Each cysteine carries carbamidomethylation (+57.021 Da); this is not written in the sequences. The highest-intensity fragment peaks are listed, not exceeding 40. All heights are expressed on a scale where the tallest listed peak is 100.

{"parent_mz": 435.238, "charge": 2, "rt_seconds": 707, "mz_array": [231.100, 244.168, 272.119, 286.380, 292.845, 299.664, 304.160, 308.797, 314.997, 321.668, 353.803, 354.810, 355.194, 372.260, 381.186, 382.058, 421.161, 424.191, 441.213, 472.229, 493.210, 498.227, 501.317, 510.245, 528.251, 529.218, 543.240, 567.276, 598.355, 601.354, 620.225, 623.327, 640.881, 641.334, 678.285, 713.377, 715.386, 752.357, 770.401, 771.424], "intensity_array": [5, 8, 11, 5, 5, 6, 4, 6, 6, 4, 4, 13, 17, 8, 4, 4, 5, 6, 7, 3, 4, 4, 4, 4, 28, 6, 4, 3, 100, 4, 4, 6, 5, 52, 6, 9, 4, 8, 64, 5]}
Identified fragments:
ion	m/z
y2 +PK	244.17
y3 +K	372.26
y5 +PE	598.36
b3 +SPS	272.12
b5 +PE	498.23
Candidate peptides:
  SPSPEKPK (fair)
Neutral mass: 868.461 Da

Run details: The sample material stems from Caulobacter vibrioides NA1000. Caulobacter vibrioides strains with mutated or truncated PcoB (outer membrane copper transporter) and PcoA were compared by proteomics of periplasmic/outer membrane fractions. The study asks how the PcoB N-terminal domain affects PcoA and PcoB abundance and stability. Conditions of this sample: strain: NA1000; medium: PYE. Digestion enzyme: trypsin. Run on timsTOF Pro.